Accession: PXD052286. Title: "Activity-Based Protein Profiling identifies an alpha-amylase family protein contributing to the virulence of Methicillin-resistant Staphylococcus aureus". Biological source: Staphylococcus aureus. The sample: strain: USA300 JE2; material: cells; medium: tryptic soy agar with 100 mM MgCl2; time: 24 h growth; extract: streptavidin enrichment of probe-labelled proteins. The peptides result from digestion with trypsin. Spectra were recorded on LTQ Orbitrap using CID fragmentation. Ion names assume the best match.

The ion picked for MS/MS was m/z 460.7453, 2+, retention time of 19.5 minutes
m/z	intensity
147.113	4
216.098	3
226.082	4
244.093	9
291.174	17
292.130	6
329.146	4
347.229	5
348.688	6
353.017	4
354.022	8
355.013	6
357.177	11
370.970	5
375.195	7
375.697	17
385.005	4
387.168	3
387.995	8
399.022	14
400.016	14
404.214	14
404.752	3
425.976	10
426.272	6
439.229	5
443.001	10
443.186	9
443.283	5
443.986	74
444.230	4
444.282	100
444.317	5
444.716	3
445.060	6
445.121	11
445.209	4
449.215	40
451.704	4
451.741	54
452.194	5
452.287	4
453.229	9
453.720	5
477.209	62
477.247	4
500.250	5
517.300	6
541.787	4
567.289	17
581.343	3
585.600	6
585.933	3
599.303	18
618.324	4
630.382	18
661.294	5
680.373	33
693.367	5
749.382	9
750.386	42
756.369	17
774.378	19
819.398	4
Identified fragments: y1 +K = 147.113; y3 +SI = 347.229; y4 +P = 444.282; y5 +H = 581.343; y5²⁺ = 291.174; y6²⁺ +D = 348.688; b4 = 477.209; b6 +PS = 661.294; b7 +I = 774.378; y4-H2O = 426.272; b7-H2O = 756.369; a4 = 449.215; precursor-H2O²⁺ = 451.741
Best hit: (pyro)-QIDHPSIK 0.99
Formula: C41H65N11O13; Calculated monoisotopic mass: 919.4763 Da; Intensity explained: 40%; Bond coverage: 6 of 7; Protein: Ornithine aminotransferase 2 (rocD2, P60297); Protein positions: 325-332; Order taken from the database: Q1-I2